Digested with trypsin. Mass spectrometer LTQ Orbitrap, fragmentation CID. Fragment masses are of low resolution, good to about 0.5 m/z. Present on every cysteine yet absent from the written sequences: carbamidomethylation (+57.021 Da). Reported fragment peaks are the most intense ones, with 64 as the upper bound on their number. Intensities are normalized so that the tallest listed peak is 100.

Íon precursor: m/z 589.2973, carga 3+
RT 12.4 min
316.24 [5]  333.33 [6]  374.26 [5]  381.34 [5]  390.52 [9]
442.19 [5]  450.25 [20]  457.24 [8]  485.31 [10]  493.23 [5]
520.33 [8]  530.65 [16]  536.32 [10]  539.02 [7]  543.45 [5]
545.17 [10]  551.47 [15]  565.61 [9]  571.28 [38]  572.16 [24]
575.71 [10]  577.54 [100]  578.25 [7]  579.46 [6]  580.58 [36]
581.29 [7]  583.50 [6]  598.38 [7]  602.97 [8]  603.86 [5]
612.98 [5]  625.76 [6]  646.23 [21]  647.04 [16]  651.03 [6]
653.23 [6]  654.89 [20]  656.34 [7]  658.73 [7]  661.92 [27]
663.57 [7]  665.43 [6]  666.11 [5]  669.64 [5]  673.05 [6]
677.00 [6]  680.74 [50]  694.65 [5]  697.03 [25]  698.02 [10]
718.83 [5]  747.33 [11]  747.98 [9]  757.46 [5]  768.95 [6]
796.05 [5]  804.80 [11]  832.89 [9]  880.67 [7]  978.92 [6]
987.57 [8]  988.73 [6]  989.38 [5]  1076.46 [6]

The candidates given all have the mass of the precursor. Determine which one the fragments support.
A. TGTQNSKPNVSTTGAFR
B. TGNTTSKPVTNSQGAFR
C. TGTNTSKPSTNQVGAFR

It's B: TGNTTSKPVTNSQGAFR.

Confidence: 99%
Labelled peaks: 450.25 y4, 578.25 y5, 665.43 y6, 390.52 y7^2, 1076.46 y10, 539.02 y10^2, 602.97 y11^2, 646.23 y12^2, 697.03 y13^2, 747.33 y14^2, 804.80 y15^2, 832.89 y16^2, 374.26 b4, 987.57 b10, 551.47 b11^2, 457.24 b5-H2O, 545.17 b6-NH3, 485.31 b10-H2O^2, 988.73 b10 13C